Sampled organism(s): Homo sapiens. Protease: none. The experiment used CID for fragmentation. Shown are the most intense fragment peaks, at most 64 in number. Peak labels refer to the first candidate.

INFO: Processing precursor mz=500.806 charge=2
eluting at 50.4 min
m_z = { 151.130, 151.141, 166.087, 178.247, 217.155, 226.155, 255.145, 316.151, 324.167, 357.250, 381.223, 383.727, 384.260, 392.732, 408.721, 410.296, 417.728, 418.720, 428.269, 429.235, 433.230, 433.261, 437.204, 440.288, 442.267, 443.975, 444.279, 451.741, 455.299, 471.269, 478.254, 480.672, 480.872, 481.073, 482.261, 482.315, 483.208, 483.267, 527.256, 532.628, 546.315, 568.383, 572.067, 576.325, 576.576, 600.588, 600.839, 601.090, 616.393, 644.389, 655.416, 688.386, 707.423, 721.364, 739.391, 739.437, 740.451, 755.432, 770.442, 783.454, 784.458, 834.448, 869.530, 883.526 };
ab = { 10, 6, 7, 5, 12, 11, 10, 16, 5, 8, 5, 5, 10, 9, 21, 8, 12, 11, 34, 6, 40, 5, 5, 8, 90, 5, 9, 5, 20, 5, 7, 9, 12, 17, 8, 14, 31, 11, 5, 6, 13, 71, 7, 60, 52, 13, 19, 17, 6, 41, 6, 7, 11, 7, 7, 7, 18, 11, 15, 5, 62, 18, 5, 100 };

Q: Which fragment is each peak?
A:
217.155 → y2 +VV
433.230 → y4 +SE
546.315 → y5 +I
688.386 → y7 +AA
384.260 → b4
455.299 → b5 +A
568.383 → b6 +I
655.416 → b7 +S
784.458 → b8 +E
392.732 → b8^2
883.526 → b9 +V
442.267 → b9^2
383.727 → b8-18^2
433.261 → b9-18^2
316.151 → int SEV
429.235 → int ISEV

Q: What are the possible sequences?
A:
1) KLAAAISEVV (prob. 99%)